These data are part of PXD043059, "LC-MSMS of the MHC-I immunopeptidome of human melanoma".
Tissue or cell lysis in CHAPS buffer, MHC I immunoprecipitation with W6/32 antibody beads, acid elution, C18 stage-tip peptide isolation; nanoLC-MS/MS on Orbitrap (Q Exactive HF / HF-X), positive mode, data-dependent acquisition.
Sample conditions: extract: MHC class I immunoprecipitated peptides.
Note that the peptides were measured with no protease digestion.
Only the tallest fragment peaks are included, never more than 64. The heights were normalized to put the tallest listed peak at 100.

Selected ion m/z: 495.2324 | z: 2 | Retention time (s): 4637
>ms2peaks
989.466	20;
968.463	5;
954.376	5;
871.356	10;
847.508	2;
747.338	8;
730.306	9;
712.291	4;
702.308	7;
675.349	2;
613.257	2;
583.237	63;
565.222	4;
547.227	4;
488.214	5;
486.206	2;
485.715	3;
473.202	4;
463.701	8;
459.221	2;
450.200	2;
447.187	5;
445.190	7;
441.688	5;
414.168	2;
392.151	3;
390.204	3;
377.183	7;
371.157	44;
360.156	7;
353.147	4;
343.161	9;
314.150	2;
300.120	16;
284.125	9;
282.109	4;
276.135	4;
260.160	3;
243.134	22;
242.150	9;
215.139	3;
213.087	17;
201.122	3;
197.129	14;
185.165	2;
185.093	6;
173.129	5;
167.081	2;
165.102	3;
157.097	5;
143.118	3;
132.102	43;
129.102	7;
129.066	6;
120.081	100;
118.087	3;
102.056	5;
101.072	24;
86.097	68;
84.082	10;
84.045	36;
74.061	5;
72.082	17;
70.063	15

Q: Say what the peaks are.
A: immonium Q-NH3 at 84.045, immonium L/I at 86.097, immonium Q at 101.072, immonium F at 120.081, y1 at 132.102, a2 at 157.097, b2-H2O at 167.081, b2 at 185.093, internal PD at 213.087, y2-H2O at 242.150, y2-NH3 at 243.134, y2 at 260.160, internal FQ at 276.135, b3-H2O at 282.109, internal PDA at 284.125, b3 at 300.120, a4 at 343.161, b4-H2O at 353.147, internal PDF at 360.156, b4 at 371.157, y3-NH3 at 390.204, b5-H2O at 450.200, internal PDFQ at 488.214, b6-H2O at 565.222, b6 at 583.237, a7 at 702.308, b7-H2O at 712.291, b7 at 730.306, precursor at 989.466

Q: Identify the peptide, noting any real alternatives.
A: SPDAPDFQL (confidence 99%)

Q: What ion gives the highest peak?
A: m/z 120.081 is assigned as immonium F, that is, the immonium ion of phenylalanine.

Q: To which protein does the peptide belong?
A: Chromodomain-helicase-DNA-binding protein 6 (CHD6, Q8TD26), residues 767 to 775.

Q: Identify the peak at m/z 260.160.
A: The ion observed at m/z 260.160 is y2. It represents the last 2 residues (QL), charge 1+.

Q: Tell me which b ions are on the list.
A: b2, b3, b4, b6 and b7.